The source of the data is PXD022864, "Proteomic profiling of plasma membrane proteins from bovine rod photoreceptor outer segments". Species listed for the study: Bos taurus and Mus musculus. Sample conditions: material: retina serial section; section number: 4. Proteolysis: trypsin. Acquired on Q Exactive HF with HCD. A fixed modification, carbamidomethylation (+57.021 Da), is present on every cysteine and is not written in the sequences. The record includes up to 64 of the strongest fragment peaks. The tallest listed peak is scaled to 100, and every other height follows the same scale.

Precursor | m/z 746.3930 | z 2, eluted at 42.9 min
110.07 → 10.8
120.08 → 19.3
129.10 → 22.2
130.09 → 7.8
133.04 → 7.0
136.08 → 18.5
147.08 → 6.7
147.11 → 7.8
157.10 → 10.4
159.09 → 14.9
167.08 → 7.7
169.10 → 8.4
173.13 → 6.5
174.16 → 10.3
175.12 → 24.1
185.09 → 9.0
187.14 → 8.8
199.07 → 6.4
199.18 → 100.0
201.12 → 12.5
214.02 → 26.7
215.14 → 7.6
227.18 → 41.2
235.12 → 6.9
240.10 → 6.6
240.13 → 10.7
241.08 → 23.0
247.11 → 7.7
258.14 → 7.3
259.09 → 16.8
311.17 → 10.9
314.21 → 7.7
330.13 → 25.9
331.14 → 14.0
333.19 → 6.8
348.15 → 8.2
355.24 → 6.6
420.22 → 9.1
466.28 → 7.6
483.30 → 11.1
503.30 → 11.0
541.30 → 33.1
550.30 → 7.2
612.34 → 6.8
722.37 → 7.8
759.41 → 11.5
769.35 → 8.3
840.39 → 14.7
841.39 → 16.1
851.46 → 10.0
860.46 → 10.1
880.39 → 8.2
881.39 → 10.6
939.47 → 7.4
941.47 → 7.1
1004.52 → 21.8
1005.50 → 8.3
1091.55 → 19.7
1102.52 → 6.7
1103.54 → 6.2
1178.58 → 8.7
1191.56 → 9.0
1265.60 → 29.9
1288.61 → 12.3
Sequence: LLSSSGSTFEQSIK(+8.01)
Chance of being right: 0.99
Modified residues: a heavy SILAC label on K14
Theoretical neutral mass: 1490.7708 Da
Mass error: +0.4 ppm
Bonds covered: 9 of 13
Species: Mus musculus
Precursor neutral mass: 1490.771 Da
Peak annotations: 199.18: a2, 227.18: b2, 1265.60: y12, 1004.52: y9, 1091.55: y10, 120.08: F immonium, 759.41: y6, 483.30: y4, 860.46: y7, 1178.58: y11, 314.21: b3, 612.34: y5, 355.24: y3